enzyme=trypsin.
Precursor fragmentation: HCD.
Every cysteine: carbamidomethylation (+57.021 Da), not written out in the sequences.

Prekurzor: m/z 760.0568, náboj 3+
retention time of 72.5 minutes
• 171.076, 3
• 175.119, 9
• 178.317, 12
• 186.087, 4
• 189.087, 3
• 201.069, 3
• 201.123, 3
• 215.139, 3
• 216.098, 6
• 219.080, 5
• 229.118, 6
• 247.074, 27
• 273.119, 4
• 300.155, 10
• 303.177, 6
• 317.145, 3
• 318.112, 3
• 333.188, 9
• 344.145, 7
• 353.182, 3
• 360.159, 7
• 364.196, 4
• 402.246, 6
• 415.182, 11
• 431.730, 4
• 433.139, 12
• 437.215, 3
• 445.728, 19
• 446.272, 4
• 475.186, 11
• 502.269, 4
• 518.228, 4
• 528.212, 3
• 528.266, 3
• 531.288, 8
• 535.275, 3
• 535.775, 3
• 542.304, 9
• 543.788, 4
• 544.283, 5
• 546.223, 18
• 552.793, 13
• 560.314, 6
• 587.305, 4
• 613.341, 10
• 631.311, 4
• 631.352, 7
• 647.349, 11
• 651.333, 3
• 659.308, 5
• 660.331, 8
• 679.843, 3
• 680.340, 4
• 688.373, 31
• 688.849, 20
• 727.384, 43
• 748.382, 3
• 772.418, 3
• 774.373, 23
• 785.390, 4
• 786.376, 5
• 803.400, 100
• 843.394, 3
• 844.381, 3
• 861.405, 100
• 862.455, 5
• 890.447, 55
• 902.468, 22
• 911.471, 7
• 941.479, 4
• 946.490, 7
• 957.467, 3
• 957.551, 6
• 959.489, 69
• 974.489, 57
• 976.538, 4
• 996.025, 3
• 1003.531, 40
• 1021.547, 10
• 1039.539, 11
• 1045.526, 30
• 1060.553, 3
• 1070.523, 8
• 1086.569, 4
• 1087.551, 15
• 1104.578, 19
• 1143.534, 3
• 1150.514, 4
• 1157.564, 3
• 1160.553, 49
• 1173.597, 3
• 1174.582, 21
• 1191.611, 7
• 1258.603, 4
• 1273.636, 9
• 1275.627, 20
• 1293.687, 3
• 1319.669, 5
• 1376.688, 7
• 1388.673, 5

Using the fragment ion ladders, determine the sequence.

Precursor (3+) at m/z 760.0568: neutral mass 2277.149 Da.

y series, C-terminal residue first, counted from water plus a proton (19.018):
y1 175.119: +156.101 = R
y3 333.188: +158.069 = perhaps A + S, or G + T (order unknown)
y4 446.272: +113.084 = L/I
y5 560.314: +114.042 = N
y6 631.352: +71.038 = A
y7 688.373: +57.021 = G
y8 803.400: +115.027 = a gap consistent with D
y9 902.468: +99.068 = V
y10 959.489: +57.021 = G
y11 1087.551: +128.062 = Q
y12 1174.582: +87.031 = S
y13 1275.627: +101.045 = T
From the last y ion to the intact peptide (MH+): 1002.53 = a gap of unknown composition

b series, reading in from the N-terminus, initial value a proton (1.007):
b? 542.304: +541.297 = a gap of unknown composition
b? 613.341: +71.037 = A
b? 727.384: +114.043 = N
b? 890.447: +163.063 = Y
b? 1003.531: +113.084 = L/I
b? 1104.578: +101.047 = T
b? 1191.611: +87.033 = S
b? 1319.669: +128.058 = Q
b? 1376.688: +57.019 = G

That gives (541.297 Da)ANYLTSQGV(115.027 Da)GANL(158.069 Da)R; these steps do not settle the rest. L stands for leucine or isoleucine, which have the same mass.

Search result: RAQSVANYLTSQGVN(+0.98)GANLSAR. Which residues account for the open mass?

RAQSV accounts for the 541.297 gap (calc. 541.297).
N(+0.98) accounts for the 115.027 gap (calc. 115.027).
SA accounts for the 158.069 gap (calc. 158.069).
Total: 2277.146 Da calculated, 2277.149 Da from the precursor.

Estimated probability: 99%
What each peak is: 803.400 -> y8, 959.489 -> y10, 890.447 -> b8, 727.384 -> b7, 1003.531 -> b9, 688.373 -> y7, 902.468 -> y9, 1174.582 -> y12, 688.849 -> b13^2, 1275.627 -> y13, 1104.578 -> b10, 445.728 -> b8^2, 1087.551 -> y11, 552.793 -> b10^2, 613.341 -> b6, 333.188 -> y3, 542.304 -> b5, 175.119 -> y1, 1070.523 -> y11-17, 1376.688 -> b13, 1191.611 -> b11, 631.352 -> y6, 560.314 -> y5, 216.098 -> internal QS, 544.283 -> y11^2, 862.455 -> a8, 786.376 -> y8-17, 1319.669 -> b12, 543.788 -> b10-18^2, 273.119 -> internal SQG, 587.305 -> b11-18^2, 502.269 -> b9^2, 1258.603 -> y13-17, 680.340 -> b13-17^2, 1086.569 -> b10-18, 785.390 -> y8-18, 186.087 -> internal AN, 364.196 -> b7^2, 941.479 -> y10-18, 446.272 -> y4, 679.843 -> b13-18^2, 215.139 -> internal LT, 201.123 -> internal LS, 189.087 -> internal TS, 1157.564 -> y12-17, 437.215 -> b8-17^2, 535.775 -> y11-18^2 M+1, 651.333 -> b12-18^2, 1173.597 -> b11-18, 171.076 -> internal TS-18, 535.275 -> y11-18^2, 317.145 -> internal TSQ